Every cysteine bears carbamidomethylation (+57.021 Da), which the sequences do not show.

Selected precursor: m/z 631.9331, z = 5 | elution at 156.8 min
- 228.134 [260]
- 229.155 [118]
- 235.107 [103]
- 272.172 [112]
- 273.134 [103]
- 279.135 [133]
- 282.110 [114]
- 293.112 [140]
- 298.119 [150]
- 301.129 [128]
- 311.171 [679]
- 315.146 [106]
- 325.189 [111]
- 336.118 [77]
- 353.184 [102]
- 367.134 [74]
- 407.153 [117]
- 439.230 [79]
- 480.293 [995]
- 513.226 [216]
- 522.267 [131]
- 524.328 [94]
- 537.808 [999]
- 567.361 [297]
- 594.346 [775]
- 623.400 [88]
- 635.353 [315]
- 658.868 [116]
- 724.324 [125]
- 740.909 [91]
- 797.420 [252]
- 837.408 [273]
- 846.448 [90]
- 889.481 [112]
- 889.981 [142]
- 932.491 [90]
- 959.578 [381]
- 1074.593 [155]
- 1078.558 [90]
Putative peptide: DSPVNPNILNWQALNYEIN(deam)GYVVIRPR, 90%
Modifications: deamidation on N19 | Elemental formula: C143H219N39O42 | Monoisotopic mass: 3154.6200 Da | Mass error: +2.9 ppm | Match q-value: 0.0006 | Precursor neutral mass: 3154.629 Da | Residues whose order the peaks leave open: D1-N5, P6-N7, L9-Q12, A13-L14, N15-Y16, G20-R25, P26-R27
Interpreted peaks:
- 537.808: y9^2+
- 480.293: y8^2+
- 594.346: y10^2+
- 311.171: internal PVN
- 959.578: y8
- 635.353: internal PVNPNI
- 837.408: b8
- 228.134: internal NI
- 797.420: y13^2+
- 513.226: b5
- 1074.593: y9
- 889.981: y15^2+ iso1
- 293.112: internal YE
- 522.267: internal PVNPN
- 301.129: internal NW
- 724.324: b7
- 407.153: internal NYE
- 658.868: y11^2+
- 282.110: b3-18
- 272.172: y2
- 889.481: y15^2+
- 325.189: internal PNI
- 315.146: internal WQ
- 273.134: internal NW-28
- 524.328: y4-17
- 932.491: b9-18
- 623.400: y5-17
- 439.230: internal NPNI
- 336.118: internal N(deam)GY

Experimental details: enzyme=trypsin. Spectrometer: Q Exactive Plus.